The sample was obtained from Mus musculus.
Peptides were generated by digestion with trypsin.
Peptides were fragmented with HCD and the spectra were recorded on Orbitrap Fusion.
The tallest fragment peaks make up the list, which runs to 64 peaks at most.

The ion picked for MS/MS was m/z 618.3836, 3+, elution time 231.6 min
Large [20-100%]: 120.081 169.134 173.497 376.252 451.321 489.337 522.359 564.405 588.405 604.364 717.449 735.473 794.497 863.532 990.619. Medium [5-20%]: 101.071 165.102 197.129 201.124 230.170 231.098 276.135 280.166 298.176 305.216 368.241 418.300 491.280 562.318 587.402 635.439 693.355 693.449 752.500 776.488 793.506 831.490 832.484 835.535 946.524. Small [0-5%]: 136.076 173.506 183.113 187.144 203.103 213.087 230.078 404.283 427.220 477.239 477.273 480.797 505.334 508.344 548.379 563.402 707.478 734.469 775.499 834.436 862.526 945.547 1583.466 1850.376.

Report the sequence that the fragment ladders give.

The neutral mass calculated from the precursor m/z 618.3836 and charge 3+ is 1852.129 Da.

y ions read from the C-terminal end; the starting point is water plus a proton (19.018):
y1 451.321: +432.303 = K(+304.21)
y2 564.405: +113.084 = L/I
y3 693.449: +129.044 = E
y4 794.497: +101.048 = T
y6 990.619: +196.122 = possibly P + V (order not shown)
Going from the last y ion to the whole peptide (MH+): 862.52 = a gap, not read here

b ladder (N-terminus first), start = proton (1.007):
b1 376.252: +375.245 = A with the terminal +304.21
b2 489.337: +113.085 = L/I
b3 588.405: +99.068 = V
b4 735.473: +147.068 = F
b5 863.532: +128.059 = Q

From these steps alone: (tmtpro)-ALVFQ<gap 196.122>TELK(tmtpro). Any L could be I.

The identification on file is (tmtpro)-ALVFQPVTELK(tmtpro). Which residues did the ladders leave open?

Gap 196.122 -> PV (196.121)
Peptide mass: 1852.132 Da (calculated).

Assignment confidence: 0.99
Fragment matches: y1 451.321 | y2 564.405 | y3 693.449 | y4 794.497 | y6 990.619 | b1 376.252 | b2 489.337 | b3 588.405 | b4 735.473 | b5 863.532 | y4-H2O 776.488 | a4 707.478 | a5 835.535 | internal PV-CO 169.134 | internal VT-H2O 183.113 | internal PV 197.129 | internal VT 201.124 | internal TE-CO 203.103 | internal TE-H2O 213.087 | internal TE 231.098 | internal FQ 276.135 | internal PVT-H2O 280.166 | internal PVT 298.176 | internal PVTE 427.220 | immonium Q 101.071 | immonium F 120.081 | cleaved tag 305.216
Likely co-fragmented peptide: (tmtpro)-ADLINNLGTIAK(tmtpro), charge 3, m/z 617.71; its peaks: b2 491.280 | y2 522.359 | b3 604.364 | y3 635.439 | b4 717.449 | b5 831.490